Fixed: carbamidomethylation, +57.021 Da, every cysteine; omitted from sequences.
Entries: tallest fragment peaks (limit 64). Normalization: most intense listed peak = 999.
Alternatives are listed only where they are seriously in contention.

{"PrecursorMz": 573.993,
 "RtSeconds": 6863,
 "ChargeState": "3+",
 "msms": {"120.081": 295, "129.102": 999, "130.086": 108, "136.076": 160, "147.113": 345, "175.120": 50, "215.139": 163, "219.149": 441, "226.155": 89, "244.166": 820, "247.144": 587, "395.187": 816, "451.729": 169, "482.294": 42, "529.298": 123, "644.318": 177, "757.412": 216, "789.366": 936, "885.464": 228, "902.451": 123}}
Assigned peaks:
y1 +K 147.113
y2 +P 244.166
y5 +VGE 529.298
y6 +D 644.318
y7 +I 757.412
y8 +Q 885.464
b8^2+ 482.294
y1-H2O 129.102
y1-NH3 130.086
y2-H2O 226.155
Rank 1: KLLEHTLQIDVGEPK
Estimated probability: 90%
Calculated monoisotopic mass: 1718.9567 Da
Bonds covered: 6 of 14
Protein: Lipoprotein (PP_1204, Q88NK3)
Position in protein: 42-56

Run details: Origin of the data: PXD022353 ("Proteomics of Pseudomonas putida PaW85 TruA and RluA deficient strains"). Taxonomy: Pseudomonas putida KT2440. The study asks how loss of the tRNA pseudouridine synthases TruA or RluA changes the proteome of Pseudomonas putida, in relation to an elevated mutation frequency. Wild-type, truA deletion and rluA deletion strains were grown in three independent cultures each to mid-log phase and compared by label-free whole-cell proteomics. Sample conditions: strain: PaW85 (KT2440 isogenic); material: whole cells; genotype: truA deletion; medium: M9 glucose + casamino acids; time: mid-log phase. The protease here was trypsin. For these measurements the instrument was LTQ Orbitrap XL.